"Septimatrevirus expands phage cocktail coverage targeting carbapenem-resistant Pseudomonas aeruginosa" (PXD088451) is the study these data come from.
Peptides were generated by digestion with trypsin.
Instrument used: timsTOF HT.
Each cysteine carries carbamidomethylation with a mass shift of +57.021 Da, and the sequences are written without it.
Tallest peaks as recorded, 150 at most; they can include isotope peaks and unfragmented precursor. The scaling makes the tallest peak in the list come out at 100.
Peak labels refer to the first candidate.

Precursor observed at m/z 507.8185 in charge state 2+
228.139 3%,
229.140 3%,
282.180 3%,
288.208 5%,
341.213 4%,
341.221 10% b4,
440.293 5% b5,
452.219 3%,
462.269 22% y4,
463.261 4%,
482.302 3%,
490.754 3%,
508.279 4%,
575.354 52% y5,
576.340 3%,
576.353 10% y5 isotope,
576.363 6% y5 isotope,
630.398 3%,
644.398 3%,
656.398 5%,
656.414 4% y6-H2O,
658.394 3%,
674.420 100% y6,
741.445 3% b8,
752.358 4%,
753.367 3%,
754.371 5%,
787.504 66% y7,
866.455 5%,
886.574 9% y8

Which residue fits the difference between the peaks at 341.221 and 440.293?
The gap amounts to 99.072; the matching residue is valine (V) at residue mass 99.068.

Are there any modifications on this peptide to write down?
Modifications to report: none.

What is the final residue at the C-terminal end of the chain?
Arginine, R.

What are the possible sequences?
GAVLVLSTVR 99%

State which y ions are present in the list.
y4, y5, y6, y7 and y8.

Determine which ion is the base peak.
What appears at m/z 674.420 is y6, namely the last 6 residues (VLSTVR), charge 1+.

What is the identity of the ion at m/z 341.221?
m/z 341.221: b4, the first 4 residues (GAVL), charge 1+.

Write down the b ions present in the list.
b4, b5 and b8.